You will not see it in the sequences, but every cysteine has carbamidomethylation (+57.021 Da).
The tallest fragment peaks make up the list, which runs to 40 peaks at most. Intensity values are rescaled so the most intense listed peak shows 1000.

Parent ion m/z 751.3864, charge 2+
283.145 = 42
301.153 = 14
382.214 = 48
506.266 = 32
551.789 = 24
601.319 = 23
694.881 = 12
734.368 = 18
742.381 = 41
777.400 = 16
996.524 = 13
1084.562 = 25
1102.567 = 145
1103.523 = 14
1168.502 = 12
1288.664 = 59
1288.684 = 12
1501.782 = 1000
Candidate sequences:
1. NVSVPIDRDTGNSK [high]
Elemental formula: C61H104N20O24 | Matched intensity: 96%
Matched peaks: b3-H2O (283.15) | b3 (301.15) | b4-H2O (382.21) | y5 (506.27) | y10^2 (551.79) | y11^2 (601.32) | p-H2O^2 (742.38) | y7 (777.40) | b9 (996.52) | y10-H2O (1084.56) | y10 (1102.57) | y12 (1288.66) | p (1501.78)

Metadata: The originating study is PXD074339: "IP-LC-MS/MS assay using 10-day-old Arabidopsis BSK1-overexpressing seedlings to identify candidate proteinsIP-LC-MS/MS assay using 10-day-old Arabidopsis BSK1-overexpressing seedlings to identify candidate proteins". Sample: Arabidopsis thaliana. Recorded for this sample: material: seedlings; time: 10 days; extract: anti-GFP immunoprecipitation. Protease: trypsin. Spectra from timsTOF Pro, fragmentation method CID.